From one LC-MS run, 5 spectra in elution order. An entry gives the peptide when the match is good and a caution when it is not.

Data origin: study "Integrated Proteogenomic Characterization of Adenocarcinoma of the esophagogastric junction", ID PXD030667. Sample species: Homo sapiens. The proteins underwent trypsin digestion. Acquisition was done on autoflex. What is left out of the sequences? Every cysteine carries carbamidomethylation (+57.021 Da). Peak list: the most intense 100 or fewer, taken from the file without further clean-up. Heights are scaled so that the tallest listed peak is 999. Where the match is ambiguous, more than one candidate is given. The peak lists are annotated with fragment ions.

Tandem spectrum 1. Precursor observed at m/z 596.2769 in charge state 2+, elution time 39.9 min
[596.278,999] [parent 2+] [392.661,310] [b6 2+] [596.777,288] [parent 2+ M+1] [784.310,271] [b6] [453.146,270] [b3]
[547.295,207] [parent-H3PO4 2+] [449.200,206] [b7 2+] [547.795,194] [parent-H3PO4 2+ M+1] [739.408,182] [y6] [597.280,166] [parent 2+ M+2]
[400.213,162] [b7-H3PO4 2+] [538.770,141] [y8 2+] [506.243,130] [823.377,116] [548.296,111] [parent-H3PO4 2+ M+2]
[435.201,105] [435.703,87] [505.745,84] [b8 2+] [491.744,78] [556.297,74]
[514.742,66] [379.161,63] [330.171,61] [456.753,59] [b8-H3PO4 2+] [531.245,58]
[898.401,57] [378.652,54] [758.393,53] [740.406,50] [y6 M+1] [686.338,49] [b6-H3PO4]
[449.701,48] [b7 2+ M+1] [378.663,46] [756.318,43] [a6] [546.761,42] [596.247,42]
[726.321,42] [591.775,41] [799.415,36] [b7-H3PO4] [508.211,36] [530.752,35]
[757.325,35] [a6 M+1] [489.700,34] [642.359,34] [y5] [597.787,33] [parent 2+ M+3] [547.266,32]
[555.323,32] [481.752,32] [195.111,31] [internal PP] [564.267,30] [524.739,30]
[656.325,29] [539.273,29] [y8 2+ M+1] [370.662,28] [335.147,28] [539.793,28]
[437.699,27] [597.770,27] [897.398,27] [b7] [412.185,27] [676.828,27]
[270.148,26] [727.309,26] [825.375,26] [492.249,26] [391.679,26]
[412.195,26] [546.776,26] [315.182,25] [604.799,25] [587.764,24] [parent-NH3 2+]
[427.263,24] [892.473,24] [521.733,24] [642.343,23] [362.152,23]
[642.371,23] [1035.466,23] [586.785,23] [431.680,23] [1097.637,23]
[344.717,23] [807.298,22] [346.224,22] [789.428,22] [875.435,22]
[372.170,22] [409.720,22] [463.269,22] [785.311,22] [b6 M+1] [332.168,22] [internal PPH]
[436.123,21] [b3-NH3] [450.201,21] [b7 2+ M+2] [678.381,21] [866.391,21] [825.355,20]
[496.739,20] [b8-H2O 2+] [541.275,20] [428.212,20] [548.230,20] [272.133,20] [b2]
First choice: DRT[Phospho]PPHLLY, 0.99
Error: -7.8 ppm
Protein's organism: Homo sapiens

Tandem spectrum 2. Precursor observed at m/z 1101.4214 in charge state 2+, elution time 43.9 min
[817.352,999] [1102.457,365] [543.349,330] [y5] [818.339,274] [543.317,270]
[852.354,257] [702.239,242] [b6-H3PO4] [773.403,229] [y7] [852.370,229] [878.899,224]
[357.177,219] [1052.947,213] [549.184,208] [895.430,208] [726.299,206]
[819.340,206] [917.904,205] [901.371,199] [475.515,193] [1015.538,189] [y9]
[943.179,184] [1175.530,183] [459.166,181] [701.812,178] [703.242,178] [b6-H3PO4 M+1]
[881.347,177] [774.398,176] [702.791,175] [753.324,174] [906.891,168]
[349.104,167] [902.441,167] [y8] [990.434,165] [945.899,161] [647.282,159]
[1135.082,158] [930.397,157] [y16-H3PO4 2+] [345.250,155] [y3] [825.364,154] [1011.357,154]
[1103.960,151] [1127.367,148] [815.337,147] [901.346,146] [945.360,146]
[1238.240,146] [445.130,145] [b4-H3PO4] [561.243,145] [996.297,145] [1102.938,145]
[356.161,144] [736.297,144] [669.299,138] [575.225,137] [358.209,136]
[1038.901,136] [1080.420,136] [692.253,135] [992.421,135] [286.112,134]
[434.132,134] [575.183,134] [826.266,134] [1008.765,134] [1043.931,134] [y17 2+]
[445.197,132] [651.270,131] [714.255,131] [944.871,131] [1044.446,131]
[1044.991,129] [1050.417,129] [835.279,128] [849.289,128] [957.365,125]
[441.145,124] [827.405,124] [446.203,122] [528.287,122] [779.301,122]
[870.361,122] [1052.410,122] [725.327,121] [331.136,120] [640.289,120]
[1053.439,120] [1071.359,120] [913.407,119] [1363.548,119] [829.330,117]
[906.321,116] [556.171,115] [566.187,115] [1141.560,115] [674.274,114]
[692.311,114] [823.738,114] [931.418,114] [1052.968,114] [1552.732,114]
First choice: DEMS[Phospho]EQEEELEDDPTVVK, 0.90
Error: -14.7 ppm
Protein's organism: Homo sapiens

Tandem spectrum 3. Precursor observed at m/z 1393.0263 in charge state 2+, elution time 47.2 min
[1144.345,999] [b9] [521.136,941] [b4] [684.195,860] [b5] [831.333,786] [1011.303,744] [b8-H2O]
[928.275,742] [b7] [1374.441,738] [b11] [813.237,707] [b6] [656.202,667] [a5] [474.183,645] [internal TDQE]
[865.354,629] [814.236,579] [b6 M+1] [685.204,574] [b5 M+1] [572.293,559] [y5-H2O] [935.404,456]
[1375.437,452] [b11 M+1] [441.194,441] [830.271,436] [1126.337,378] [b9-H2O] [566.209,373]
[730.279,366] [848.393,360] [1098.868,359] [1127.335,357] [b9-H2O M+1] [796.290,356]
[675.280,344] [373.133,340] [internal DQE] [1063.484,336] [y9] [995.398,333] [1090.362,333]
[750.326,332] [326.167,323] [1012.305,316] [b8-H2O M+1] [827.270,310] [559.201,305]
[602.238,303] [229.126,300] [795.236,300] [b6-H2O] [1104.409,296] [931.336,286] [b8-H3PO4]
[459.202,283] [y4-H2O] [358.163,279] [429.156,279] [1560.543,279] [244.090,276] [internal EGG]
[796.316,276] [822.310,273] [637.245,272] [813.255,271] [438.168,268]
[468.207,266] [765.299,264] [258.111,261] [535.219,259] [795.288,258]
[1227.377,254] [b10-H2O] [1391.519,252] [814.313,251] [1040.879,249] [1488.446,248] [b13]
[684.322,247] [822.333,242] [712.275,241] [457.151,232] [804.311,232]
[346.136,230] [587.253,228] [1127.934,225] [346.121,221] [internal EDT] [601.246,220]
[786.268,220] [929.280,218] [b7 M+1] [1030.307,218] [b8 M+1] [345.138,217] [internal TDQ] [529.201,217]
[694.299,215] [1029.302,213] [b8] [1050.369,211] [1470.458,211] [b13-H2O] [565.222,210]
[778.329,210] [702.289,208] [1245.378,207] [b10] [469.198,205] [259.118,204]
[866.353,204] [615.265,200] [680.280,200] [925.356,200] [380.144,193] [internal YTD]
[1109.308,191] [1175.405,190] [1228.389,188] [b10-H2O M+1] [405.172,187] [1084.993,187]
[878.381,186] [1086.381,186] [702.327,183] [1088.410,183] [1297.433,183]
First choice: HTS[Phospho]DYEDTDTEGGAYTDQELDETL, 0.45; else HT[Phospho]SDYEDTDTEGGAYTDQELDETL, 0.25; else HTSDY[Phospho]EDTDTEGGAYTDQELDETL, 0.15
Protein's organism: Homo sapiens

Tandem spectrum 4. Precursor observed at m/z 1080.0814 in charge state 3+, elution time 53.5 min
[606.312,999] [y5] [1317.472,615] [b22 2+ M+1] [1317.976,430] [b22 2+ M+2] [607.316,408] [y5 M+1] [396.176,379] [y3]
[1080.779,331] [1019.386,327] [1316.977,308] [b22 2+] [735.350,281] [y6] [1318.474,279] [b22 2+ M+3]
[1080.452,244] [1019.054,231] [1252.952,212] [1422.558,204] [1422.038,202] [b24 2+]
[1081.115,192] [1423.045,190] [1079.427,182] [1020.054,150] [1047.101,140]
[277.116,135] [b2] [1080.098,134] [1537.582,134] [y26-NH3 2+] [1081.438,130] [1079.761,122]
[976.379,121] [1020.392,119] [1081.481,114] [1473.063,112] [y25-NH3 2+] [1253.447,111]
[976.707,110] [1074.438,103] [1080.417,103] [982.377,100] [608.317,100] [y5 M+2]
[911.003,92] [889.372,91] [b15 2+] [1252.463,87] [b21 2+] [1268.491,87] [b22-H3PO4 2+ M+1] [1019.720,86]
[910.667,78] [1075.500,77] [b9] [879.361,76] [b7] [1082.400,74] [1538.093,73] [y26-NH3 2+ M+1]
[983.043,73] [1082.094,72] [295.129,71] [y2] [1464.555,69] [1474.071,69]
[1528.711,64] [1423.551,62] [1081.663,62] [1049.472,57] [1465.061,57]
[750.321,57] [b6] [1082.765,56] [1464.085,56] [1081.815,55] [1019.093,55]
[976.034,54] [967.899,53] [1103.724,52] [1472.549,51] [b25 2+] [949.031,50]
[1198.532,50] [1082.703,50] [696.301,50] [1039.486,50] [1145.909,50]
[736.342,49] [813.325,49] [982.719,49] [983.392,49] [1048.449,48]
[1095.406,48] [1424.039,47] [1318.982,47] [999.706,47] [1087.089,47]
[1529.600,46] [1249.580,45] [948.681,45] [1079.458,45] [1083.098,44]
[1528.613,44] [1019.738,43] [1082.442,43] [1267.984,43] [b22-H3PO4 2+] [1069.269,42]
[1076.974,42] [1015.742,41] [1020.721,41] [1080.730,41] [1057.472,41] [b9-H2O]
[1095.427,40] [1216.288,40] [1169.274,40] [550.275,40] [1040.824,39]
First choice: FEEESKEPVADEEEEDS[Phospho]DDDVEPITEF, 0.90
Error: -6.9 ppm
Protein's organism: Homo sapiens

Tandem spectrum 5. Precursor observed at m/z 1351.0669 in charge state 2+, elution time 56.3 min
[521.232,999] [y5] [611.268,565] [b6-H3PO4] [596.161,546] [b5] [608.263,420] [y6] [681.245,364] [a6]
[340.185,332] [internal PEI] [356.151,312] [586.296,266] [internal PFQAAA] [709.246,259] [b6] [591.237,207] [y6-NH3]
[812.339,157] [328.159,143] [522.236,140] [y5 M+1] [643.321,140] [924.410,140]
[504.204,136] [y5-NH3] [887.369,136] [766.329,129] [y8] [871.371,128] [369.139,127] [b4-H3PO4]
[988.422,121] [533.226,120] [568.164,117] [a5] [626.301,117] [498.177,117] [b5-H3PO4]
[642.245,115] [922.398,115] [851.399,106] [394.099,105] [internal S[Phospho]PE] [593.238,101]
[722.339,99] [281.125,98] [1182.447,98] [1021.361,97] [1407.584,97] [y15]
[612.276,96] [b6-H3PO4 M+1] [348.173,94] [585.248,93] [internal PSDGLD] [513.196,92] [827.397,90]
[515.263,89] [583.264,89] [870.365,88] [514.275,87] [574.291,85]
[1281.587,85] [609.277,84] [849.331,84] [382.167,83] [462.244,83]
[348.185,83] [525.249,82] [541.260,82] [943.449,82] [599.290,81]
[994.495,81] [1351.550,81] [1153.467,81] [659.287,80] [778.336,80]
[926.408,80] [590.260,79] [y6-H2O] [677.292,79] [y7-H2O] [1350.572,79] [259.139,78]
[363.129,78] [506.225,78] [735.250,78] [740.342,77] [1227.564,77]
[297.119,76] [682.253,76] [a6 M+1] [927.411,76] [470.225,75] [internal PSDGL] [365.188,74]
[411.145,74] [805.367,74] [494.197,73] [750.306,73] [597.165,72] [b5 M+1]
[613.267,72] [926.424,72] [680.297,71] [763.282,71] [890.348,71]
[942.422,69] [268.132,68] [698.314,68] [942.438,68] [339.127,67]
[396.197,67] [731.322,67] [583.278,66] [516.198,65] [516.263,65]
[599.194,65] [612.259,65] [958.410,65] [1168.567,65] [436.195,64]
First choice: SDS[Phospho]PEIPFQAAAGPSDGLDASSPGNSF, 0.60; else S[Phospho]DSPEIPFQAAAGPSDGLDASSPGNSF, 0.25; else none of these, 0.15
Protein's organism: Homo sapiens